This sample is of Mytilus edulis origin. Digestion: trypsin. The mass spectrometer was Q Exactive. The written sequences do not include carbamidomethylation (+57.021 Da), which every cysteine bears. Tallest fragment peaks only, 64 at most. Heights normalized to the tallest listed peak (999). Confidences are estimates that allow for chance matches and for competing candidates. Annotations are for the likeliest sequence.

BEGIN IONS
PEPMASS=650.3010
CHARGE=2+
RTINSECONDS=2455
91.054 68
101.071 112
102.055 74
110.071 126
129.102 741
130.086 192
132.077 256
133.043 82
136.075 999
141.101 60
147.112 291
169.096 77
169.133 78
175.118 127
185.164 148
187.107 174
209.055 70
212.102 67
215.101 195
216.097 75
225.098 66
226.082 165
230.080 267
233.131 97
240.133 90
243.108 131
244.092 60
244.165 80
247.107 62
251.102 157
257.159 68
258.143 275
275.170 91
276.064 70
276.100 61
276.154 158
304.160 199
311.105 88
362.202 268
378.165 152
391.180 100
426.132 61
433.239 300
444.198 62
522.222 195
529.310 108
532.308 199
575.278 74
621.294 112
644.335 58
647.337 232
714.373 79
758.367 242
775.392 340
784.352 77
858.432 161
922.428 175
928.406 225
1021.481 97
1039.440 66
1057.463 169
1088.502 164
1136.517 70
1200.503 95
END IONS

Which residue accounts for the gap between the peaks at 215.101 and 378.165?
The difference is 163.064, which corresponds to tyrosine (Y), residue mass 163.063.

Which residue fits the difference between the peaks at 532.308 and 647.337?
Spacing 115.029 -> aspartate (D), residue mass 115.027.

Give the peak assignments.
y1 (147.112), y2 (275.170), y3 (362.202), y4 (433.239), y5 (532.308), y6 (647.337), y7 (775.392), y8 (922.428), b2 (215.101), b3 (378.165), y1-H2O (129.102), y1-NH3 (130.086), y2-H2O (257.159), y2-NH3 (258.143), y7-NH3 (758.367), y8-CH4SO (858.432), y10-CH4SO (1136.517), a2 (187.107), int(SQ) (216.097), int(QD) (244.092), int(M(ox)Q) (276.100), int(YM(ox)) (311.105), int(DYM(ox)) (426.132), Q immonium (101.071), Y immonium (136.075)

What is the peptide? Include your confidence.
VDYM(ox)QDVASQK
Est. probability: 99%
Another precursor seems to contribute: NQEGSYVMDEK (2+, m/z 650.28): b2 (243.108), y2 (276.154), y3 (391.180), y4 (522.222), y5 (621.294), y6 (784.352), y8 (928.406)